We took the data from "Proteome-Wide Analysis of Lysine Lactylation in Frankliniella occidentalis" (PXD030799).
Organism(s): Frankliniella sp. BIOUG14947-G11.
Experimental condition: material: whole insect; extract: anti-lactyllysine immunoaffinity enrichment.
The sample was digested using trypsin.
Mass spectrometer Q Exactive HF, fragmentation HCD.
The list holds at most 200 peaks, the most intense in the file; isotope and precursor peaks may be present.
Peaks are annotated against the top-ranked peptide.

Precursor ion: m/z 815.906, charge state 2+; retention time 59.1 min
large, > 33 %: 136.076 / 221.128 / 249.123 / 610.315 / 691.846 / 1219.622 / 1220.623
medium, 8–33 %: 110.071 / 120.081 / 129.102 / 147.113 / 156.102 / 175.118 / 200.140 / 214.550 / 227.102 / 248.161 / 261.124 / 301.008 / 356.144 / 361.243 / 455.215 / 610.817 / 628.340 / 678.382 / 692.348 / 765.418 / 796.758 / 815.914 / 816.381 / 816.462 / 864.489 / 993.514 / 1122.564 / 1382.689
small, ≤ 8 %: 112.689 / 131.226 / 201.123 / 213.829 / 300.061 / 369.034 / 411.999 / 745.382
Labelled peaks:
immonium F 120.081
y1-18 129.102
immonium Y 136.076
y1 147.113
a2 221.128
PE internal 227.102
y2 248.161
b2 249.123
YP internal 261.124
PEE internal 356.144
y3 361.243
PEEV internal 455.215
y11^2 610.315
y11^2+i 610.817
y6 678.382
y12^2 691.846
y12^2+i 692.348
y7 765.418
y8 864.489
y10 1122.564
y11 1219.622
y11+i 1220.623
y12 1382.689
Call: TFYPEEVSSMVLTK - 99%
Formula: C74H115N15O24S; Observed mass: 1629.797 Da; Order not shown by the fragments: T1-F2, S9-V11